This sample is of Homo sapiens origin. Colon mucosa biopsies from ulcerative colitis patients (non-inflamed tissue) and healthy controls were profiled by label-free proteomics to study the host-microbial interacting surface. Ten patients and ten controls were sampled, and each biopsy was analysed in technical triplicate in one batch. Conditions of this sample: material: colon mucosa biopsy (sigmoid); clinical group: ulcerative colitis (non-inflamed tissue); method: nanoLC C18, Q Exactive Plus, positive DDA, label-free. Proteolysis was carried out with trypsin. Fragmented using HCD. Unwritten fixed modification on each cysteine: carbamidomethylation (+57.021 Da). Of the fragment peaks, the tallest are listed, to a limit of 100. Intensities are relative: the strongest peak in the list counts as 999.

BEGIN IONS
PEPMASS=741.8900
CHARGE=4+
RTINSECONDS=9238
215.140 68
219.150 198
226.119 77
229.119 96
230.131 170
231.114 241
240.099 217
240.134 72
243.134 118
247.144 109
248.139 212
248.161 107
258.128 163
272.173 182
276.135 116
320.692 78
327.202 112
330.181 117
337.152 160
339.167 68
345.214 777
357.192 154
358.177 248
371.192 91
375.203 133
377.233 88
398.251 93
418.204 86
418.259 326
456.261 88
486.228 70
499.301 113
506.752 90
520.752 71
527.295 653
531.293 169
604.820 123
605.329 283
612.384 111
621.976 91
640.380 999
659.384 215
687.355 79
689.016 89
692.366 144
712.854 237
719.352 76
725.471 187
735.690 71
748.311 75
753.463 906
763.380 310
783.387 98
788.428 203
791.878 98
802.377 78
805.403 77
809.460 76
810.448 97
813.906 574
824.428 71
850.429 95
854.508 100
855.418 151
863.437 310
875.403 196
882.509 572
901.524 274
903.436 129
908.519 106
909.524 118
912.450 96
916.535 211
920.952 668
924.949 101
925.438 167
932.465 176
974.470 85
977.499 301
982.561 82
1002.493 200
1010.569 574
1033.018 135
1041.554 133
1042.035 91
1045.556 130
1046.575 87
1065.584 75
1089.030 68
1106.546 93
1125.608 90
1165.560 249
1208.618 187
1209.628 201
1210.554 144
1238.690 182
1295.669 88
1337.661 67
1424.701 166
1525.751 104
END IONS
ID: RIQEIIEQLDVTTSEYEKEKLNER picked at isotope +1 - fairly high
Modifications: none
Monoisotopic mass: 2962.5247 Da
Protein: 60 kDa heat shock protein, mitochondrial (HSPD1, P10809)
Location: 370-393
Neutral mass: 2963.531 Da (M+1 peak)
Order not shown by the fragments: R1-Q3, N22-R24
Ions assigned:
- int(EI-CO), 215.14
- int(LD), 229.12
- int(EI), 243.13
- b5++, 320.69
- int(IQE), 371.19
- b6++, 377.23
- b3, 398.25
- y3, 418.20
- a4, 499.30
- b4, 527.30
- y4, 531.29
- y9++, 604.82
- a5, 612.38
- b5, 640.38
- y5, 659.38
- y11++, 712.85
- a6, 725.47
- b6, 753.46
- y12++, 763.38
- y6, 788.43
- y13-NH3++, 805.40
- y13++, 813.91
- a7, 854.51
- y14++, 863.44
- b7, 882.51
- y15-NH3++, 912.45
- y7, 916.54
- y15++, 920.95
- y16++, 977.50
- b8, 1010.57
- y17-NH3++, 1033.02
- y8, 1045.56
- y9, 1208.62
- y9 13C, 1209.63
- b10, 1238.69
- y10, 1337.66
- y11, 1424.70
- y12, 1525.75